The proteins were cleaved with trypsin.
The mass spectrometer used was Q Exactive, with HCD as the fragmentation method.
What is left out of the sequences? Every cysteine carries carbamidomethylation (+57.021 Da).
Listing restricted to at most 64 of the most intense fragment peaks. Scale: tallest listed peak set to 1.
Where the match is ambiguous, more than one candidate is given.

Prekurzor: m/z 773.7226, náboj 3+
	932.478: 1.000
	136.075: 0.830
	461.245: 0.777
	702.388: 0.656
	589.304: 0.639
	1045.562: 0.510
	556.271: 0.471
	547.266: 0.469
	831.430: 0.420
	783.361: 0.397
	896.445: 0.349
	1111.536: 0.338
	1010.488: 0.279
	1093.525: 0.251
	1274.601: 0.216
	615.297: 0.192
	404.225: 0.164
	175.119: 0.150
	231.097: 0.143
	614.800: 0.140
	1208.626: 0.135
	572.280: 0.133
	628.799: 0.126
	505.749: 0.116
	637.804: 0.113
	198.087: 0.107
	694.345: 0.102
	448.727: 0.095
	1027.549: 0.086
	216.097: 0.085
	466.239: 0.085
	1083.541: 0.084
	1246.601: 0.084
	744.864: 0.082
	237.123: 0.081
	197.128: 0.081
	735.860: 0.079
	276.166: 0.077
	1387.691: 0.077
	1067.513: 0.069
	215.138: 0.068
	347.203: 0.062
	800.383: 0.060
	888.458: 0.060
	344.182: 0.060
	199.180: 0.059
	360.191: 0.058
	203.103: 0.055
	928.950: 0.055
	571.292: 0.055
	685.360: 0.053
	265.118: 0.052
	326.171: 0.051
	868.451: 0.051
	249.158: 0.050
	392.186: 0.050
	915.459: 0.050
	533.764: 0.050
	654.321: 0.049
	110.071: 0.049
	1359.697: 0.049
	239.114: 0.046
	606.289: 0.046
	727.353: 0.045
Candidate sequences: {"RPPDSTELNTYLTELQGGATR": "high"}
PTMs: none; Elemental formula: C98H159N29O36; Error: -1.8 ppm; Matched intensity: 92%; Bond coverage: 16 of 20; Residues the ladder does not order: R1-D4, S5-T6
Assignments: 136.075 Imm-Y, 175.119 y1, 197.128 int LT-H2O, 198.087 int NT-H2O, 203.103 int TE-CO, 215.138 int LT, 216.097 int NT, 231.097 int TE, 237.123 int TY-CO, 265.118 int TY, 276.166 y2, 326.171 int TEL-H2O, 344.182 int TEL, 347.203 y3, 392.186 b7²⁺, 404.225 y4, 448.727 b8²⁺, 461.245 y5, 466.239 b4, 505.749 b9²⁺, 547.266 b10-H2O²⁺, 556.271 b10²⁺, 571.292 y6-H2O, 572.280 y6-NH3, 589.304 y6, 628.799 b11-H2O²⁺, 637.804 b11²⁺, 654.321 b6, 685.360 y7-NH3, 694.345 b12²⁺, 702.388 y7, 735.860 b13-H2O²⁺, 744.864 b13²⁺, 783.361 b7, 800.383 b14-H2O²⁺, 831.430 y8, 868.451 a8, 896.445 b8, 915.459 y9-NH3, 932.478 y9, 1010.488 b9, 1027.549 y10-H2O, 1045.562 y10, 1083.541 a10, 1093.525 b10-H2O, 1111.536 b10, 1208.626 y11, 1246.601 a11, 1274.601 b11, 1359.697 a12, 1387.691 b12